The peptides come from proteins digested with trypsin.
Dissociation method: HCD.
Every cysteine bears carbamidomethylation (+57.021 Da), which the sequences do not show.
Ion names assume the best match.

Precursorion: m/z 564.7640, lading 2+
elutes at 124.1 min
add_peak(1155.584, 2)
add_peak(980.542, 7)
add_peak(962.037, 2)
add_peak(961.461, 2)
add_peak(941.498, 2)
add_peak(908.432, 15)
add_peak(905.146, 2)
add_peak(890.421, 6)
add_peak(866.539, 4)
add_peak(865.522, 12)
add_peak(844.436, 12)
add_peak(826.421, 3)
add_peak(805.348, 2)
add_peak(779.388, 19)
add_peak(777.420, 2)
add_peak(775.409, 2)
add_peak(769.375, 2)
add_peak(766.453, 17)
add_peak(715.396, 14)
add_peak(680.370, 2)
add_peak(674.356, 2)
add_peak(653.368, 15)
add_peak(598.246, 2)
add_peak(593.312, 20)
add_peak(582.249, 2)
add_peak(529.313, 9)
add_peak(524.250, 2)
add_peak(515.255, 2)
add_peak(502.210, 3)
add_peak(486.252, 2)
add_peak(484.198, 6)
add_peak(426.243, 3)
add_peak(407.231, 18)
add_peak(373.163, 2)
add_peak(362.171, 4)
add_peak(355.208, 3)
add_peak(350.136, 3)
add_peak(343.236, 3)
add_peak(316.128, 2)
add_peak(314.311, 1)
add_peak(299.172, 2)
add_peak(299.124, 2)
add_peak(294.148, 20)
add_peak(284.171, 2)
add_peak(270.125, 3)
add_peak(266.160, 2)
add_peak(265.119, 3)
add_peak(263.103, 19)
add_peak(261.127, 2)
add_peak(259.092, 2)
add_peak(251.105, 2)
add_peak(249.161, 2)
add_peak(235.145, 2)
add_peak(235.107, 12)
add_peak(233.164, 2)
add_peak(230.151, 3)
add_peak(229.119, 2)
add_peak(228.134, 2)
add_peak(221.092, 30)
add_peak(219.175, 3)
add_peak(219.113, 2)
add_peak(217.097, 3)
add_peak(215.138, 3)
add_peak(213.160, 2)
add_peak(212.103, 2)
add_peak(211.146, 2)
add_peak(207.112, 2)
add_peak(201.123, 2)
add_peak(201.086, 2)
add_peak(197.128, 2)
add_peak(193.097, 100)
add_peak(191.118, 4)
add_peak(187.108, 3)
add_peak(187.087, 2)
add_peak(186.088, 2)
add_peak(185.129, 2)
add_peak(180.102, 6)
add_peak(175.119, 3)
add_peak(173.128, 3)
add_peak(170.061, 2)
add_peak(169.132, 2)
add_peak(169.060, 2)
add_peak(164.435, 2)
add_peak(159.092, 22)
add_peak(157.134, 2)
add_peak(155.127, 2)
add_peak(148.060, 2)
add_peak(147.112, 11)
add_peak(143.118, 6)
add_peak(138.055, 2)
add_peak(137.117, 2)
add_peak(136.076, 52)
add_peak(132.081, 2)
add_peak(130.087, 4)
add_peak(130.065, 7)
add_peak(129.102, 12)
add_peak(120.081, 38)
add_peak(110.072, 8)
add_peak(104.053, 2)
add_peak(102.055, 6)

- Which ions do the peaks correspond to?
  147.11: y1+; 294.15: y2+; 407.23: y3+; 593.31: y4+; 779.39: y5+; 908.43: y6+; 221.09: b2+; 350.14: b3+; 129.10: y1-H2O+; 130.09: y1-NH3+; 230.15: y2-CH4SO+; 343.24: y3-CH4SO+; 529.31: y4-CH4SO+; 715.40: y5-CH4SO+; 844.44: y6-CH4SO+; 890.42: y6-H2O+; 193.10: a2+; 261.13: int LM[Oxidation]; 316.13: int EW; 373.16: int WW; 484.20: int EWW-H2O; 486.25: int WWL; 502.21: int EWW; 102.06: immonium E; 104.05: immonium M; 136.08: immonium Y; 159.09: immonium W

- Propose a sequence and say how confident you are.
  GYEWWLM[Oxidation]K
P(correct): 99%
Could also be: none

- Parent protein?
  Galactocerebrosidase (GALC, P54803), residues 128 to 135.

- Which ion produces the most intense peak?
  The ion a2+ accounts for m/z 193.097: the first 2 residues (GY), charge 1+, minus CO.

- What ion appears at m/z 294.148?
  The signal at m/z 294.148 corresponds to y2+, namely the last 2 residues (MK), charge 1+.

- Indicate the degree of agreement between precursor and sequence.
  The computed m/z is 564.7628; the error is therefore +2.2 ppm.